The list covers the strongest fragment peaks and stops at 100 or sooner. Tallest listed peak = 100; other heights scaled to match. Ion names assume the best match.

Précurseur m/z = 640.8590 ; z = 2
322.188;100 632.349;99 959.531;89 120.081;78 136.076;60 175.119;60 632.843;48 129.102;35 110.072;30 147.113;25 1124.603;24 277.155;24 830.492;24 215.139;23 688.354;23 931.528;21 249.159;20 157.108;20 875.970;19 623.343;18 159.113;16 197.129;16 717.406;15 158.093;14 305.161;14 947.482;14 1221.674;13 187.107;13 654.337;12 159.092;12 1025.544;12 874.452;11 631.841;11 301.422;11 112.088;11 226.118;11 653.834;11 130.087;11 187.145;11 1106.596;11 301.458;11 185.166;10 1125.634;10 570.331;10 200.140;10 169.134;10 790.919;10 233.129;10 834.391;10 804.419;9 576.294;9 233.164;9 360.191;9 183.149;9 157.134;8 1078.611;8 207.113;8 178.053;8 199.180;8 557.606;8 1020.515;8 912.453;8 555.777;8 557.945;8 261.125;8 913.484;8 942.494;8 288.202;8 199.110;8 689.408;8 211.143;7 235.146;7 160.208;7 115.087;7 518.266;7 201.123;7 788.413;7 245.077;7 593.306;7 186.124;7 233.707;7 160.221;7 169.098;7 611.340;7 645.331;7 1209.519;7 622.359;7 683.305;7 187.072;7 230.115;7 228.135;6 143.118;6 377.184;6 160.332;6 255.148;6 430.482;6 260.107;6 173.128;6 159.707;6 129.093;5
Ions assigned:
  112.088 immonium R-NH3
  120.081 immonium F
  157.108 y1-H2O+
  158.093 y1-NH3+
  175.119 y1+
  277.155 b5-NH3++
  305.161 y2-NH3+
  322.188 y2+
  570.331 b5+
  632.349 prec-NH3++
  689.408 a6+
  717.406 b6+
  830.492 b7+
  912.453 y7+
  942.494 b8-NH3+
  959.531 b8+
  1025.544 y8+
  1078.611 a9+
  1106.596 b9+
  1124.603 y9+
Hits: {"RVINSFLEFR": "99%"}
Mods: none
Formula: C59H93N17O15
Precursor mass error: -0.2 ppm
Share of listed intensity explained: 41%
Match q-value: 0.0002
Precursor neutral mass: 1279.703 Da
Residues whose order the peaks leave open: N4-S5

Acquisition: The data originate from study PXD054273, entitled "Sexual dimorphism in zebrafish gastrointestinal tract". Organism of origin: Danio rerio. Protease used: trypsin. Fragmentation: HCD; instrument: Q Exactive HF.